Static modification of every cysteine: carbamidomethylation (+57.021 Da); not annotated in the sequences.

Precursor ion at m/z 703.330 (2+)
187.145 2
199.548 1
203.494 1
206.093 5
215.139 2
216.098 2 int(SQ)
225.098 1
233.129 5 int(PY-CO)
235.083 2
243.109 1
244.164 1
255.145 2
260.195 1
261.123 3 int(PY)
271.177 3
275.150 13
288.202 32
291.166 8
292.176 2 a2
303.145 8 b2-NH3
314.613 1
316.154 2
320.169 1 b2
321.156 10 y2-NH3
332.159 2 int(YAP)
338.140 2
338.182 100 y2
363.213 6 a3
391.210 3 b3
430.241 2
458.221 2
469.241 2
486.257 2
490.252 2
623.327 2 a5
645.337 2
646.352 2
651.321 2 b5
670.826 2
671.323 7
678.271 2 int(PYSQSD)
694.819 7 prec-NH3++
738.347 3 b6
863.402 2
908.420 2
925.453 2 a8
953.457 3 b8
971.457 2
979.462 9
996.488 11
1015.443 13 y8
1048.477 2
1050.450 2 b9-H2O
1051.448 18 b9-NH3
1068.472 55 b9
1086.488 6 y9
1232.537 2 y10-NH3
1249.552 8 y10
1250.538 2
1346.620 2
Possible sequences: {"RYAPYSQSDYR": 0.99}
PTMs: none; Calculated mass: 1404.6422 Da; Bonds covered: 7 of 10; Protein's organism: Leishmania mexicana; Precursor neutral mass: 1404.645 Da; Stretches of unproven order: P4-Y5, Q7-S8, Y10-R11

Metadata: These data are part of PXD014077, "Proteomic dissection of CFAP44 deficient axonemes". Organism(s): Leishmania mexicana MHOM/GT/2001/U1103. Proteins were proteolysed with trypsin. Precursors were fragmented using HCD; instrument: Q Exactive.